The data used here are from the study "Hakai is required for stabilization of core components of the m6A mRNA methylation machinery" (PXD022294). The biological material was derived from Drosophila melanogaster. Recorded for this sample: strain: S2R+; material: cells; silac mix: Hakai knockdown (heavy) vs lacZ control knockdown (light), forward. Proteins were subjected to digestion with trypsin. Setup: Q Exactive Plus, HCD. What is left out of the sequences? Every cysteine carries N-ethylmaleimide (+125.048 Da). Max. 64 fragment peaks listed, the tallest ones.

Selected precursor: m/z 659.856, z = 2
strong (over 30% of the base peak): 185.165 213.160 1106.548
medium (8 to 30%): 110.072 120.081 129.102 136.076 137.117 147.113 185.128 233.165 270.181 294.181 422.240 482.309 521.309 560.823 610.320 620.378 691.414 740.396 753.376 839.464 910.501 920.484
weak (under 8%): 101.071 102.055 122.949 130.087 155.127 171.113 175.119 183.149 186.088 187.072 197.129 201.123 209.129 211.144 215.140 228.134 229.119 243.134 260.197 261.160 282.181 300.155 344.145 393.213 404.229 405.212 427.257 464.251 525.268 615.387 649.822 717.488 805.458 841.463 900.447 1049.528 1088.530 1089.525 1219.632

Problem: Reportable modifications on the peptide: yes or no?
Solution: Yes. Modification entry: deamidation on Q4.

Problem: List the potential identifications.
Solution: VLGQ[+0.9840]DNAVVQFK
Conf.: high, 99%

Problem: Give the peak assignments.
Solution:
a2: 185.165
y10: 1106.548
b2: 213.160
y4: 521.309
y1-H2O: 129.102
y3: 422.240
y8: 920.484
y2: 294.181
y1: 147.113
immonium F: 120.081
y5: 620.378
b3: 270.181
y6: 691.414
y11 2+: 610.320
y7: 805.458
y3-NH3: 405.212
LG internal: 171.113
y1-NH3: 130.087
immonium Q: 101.071
y9: 1049.528
y10-NH3: 1089.525
y11: 1219.632
y3-H2O: 404.229
y10-H2O: 1088.530
GQ[+0.9840] internal: 187.072
LGQ[+0.9840] internal: 300.155
y9 2+: 525.268
NA internal: 186.088
VQ internal: 228.134